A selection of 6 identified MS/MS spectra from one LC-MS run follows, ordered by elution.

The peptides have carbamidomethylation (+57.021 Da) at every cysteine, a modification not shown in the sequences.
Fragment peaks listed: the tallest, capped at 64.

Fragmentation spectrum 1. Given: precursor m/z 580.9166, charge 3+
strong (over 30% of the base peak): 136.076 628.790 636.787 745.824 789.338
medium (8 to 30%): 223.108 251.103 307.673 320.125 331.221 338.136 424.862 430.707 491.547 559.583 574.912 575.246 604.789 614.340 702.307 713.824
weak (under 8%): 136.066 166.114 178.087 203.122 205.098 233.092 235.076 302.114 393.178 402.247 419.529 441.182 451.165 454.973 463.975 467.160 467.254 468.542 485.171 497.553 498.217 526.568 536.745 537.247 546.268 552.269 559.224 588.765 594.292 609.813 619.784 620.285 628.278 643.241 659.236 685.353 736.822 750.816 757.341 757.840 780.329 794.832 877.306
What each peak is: [(136.08, "imm(Y)"), (166.11, "y2++"), (223.11, "a2+"), (233.09, "b2-H2O+"), (235.08, "int(SM(ox))"), (251.10, "b2+"), (307.67, "y5++"), (320.13, "b3-H2O+"), (331.22, "y2+"), (338.14, "b3+"), (430.71, "y7++"), (467.16, "b4-H2O+"), (468.54, "y12+++"), (485.17, "b4+"), (497.55, "y13+++"), (536.75, "y9++"), (537.25, "y9++ isotope"), (559.58, "precursor-CH4SO+++"), (574.91, "precursor-H2O+++"), (575.25, "precursor-NH3+++"), (614.34, "y5+"), (619.78, "y11-H2O++"), (620.29, "y11-H2O++ isotope"), (628.79, "y11++"), (643.24, "int(PSPDMD)"), (702.31, "y12++"), (713.82, "y13-CH4SO++"), (736.82, "y13-H2O++"), (745.82, "y13++"), (757.34, "y14-CH4SO++"), (757.84, "y14-CH4SO++ isotope"), (780.33, "y14-H2O++"), (789.34, "y14++")]
Hits:
* YSSM(ox)PSPDMDPADRR 0.99

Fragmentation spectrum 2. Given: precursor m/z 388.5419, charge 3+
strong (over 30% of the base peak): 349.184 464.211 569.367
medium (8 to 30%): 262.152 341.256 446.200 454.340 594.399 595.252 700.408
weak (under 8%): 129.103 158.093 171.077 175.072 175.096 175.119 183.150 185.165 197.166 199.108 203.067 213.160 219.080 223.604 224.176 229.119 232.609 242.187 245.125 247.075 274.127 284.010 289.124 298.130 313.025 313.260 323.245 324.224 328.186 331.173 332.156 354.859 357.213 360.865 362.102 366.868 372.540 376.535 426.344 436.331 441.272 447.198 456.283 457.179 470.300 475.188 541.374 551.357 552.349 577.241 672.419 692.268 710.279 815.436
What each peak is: [(158.09, "y1-NH3+"), (175.07, "int(SS)"), (175.10, "y3++"), (175.12, "y1+"), (185.17, "int(LV-CO)"), (203.07, "int(DS)"), (213.16, "int(LV)"), (219.08, "int(DM-CO)"), (223.60, "y4-H2O++"), (224.18, "b2-H2O+"), (229.12, "int(LD)"), (232.61, "y4++"), (242.19, "b2+"), (245.13, "y2-NH3+"), (247.08, "int(DM)"), (262.15, "y2+"), (289.12, "y5-H2O++"), (298.13, "y5++"), (313.26, "a3+"), (323.25, "b3-H2O+"), (328.19, "int(VLD)"), (331.17, "y3-H2O+"), (332.16, "y3-NH3+"), (341.26, "b3+"), (349.18, "y3+"), (362.10, "int(DMD)"), (426.34, "a4+"), (436.33, "b4-H2O+"), (441.27, "int(LVLD)"), (446.20, "y4-H2O+"), (454.34, "b4+"), (464.21, "y4+"), (475.19, "int(LDMD)"), (541.37, "a5+"), (551.36, "b5-H2O+"), (569.37, "b5+"), (577.24, "y5-H2O+"), (595.25, "y5+"), (692.27, "y6-H2O+"), (700.41, "b6+"), (710.28, "y6+"), (815.44, "b7+")]
Hits:
* KLVLDMDSSR 0.99

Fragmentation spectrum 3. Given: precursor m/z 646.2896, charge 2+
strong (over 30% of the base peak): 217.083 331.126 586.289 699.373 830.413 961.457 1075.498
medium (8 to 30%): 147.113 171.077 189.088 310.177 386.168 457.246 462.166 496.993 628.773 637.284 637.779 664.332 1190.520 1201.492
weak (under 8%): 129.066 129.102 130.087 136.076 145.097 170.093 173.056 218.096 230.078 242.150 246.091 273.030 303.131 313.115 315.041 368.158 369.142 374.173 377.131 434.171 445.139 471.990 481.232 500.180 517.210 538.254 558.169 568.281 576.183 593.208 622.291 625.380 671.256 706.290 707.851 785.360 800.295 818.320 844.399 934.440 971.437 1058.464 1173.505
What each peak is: [(129.10, "y1-H2O+"), (130.09, "y1-NH3+"), (136.08, "imm(Y)"), (147.11, "y1+"), (189.09, "a2+"), (217.08, "b2+"), (218.10, "int(NM-CO)"), (230.08, "int(DN)"), (246.09, "int(NM)"), (303.13, "a3+"), (310.18, "y2+"), (313.12, "b3-H2O+"), (331.13, "b3+"), (374.17, "int(MLE)"), (377.13, "int(NMM)"), (434.17, "a4+"), (445.14, "b4-NH3+"), (457.25, "y3+"), (462.17, "b4+"), (481.23, "y7++"), (538.25, "y8++"), (568.28, "y4-H2O+"), (576.18, "b5-NH3+"), (586.29, "y4+"), (593.21, "b5+"), (637.28, "precursor-H2O++"), (637.78, "precursor-NH3++"), (699.37, "y5+"), (706.29, "b6+"), (830.41, "y6+"), (961.46, "y7+"), (1058.46, "y8-NH3+"), (1075.50, "y8+"), (1173.51, "y9-NH3+"), (1190.52, "y9+")]
Hits:
* TDNMMLEFYK 0.99

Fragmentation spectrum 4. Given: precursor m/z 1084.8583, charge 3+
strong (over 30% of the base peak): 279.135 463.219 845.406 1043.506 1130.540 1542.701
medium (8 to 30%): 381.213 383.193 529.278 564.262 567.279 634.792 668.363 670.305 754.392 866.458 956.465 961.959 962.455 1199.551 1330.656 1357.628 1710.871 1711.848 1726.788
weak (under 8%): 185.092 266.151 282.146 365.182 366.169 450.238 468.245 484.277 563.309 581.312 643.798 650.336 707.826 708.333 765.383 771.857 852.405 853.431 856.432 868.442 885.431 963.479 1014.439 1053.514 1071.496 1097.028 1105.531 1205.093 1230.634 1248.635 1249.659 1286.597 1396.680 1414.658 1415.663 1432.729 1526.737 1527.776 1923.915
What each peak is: [(185.09, "int(PS)"), (279.14, "y2+"), (282.15, "int(PSP)"), (366.17, "y3+"), (381.21, "int(PSPV)"), (383.19, "int(SPTP)"), (463.22, "y4+"), (468.25, "int(PSPVS)"), (484.28, "int(PVSLS)"), (529.28, "b5+"), (564.26, "y5+"), (567.28, "int(PPSTPS)"), (754.39, "b8+"), (845.41, "y8+"), (885.43, "b9+"), (956.47, "b10+"), (1043.51, "y10+"), (1071.50, "b11+"), (1130.54, "y11+"), (1199.55, "b12+"), (1286.60, "b13+"), (1330.66, "y13+"), (1357.63, "b14+"), (1414.66, "b15+"), (1415.66, "b15+ isotope"), (1542.70, "b16+"), (1710.87, "y17+"), (1726.79, "b18+")]
Hits:
* VPFGQPGAMADQSAGQPSPVSLSPTPPSTPSPY 0.99

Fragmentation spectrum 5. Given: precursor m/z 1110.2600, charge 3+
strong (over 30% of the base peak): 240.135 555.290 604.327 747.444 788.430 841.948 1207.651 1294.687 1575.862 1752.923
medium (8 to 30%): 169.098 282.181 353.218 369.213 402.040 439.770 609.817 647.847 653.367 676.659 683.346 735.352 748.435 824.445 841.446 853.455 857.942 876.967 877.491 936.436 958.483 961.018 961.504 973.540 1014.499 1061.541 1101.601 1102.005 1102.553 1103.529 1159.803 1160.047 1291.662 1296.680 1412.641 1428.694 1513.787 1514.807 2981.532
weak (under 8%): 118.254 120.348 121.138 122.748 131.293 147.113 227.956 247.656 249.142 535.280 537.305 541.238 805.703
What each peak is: [(169.10, "int(AP)"), (240.14, "b3+"), (282.18, "int(APL)"), (353.22, "b4+"), (369.21, "int(PALS)"), (537.31, "b6+"), (555.29, "y5+"), (604.33, "y12++"), (647.85, "y13++"), (683.35, "y6+"), (747.44, "b8+"), (788.43, "y16++"), (853.46, "y8+"), (973.54, "b10+"), (1101.60, "b11+"), (1207.65, "y12+"), (1294.69, "y13+"), (1513.79, "b15+"), (1575.86, "y16+"), (1752.92, "b18+")]
Hits:
* AAPLPSPLPEQPLDSPAAPALSPSGLGLQPGPER selected as M+1 0.90

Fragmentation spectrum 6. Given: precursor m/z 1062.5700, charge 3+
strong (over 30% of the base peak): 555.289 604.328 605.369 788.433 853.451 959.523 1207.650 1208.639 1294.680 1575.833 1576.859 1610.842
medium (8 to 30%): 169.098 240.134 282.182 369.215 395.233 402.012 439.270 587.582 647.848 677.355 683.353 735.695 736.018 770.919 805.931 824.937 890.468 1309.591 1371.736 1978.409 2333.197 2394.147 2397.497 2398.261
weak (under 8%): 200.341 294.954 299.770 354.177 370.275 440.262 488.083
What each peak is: [(169.10, "int(PA)"), (240.13, "int(PAA)"), (282.18, "int(PAL)"), (369.22, "int(PALS)"), (395.23, "b4+"), (555.29, "y5+"), (604.33, "y12++"), (605.37, "b6+"), (647.85, "y13++"), (683.35, "y6+"), (788.43, "y16++"), (853.45, "y8+"), (959.52, "b9+"), (1207.65, "y12+"), (1294.68, "y13+"), (1371.74, "b13+"), (1575.83, "y16+"), (1610.84, "b16+"), (2333.20, "b24+")]
Hits:
* PLPSPLPEQPLDSPAAPALSPSGLGLQPGPER 0.90

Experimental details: The sample comes from Homo sapiens. Fragmentation type: HCD.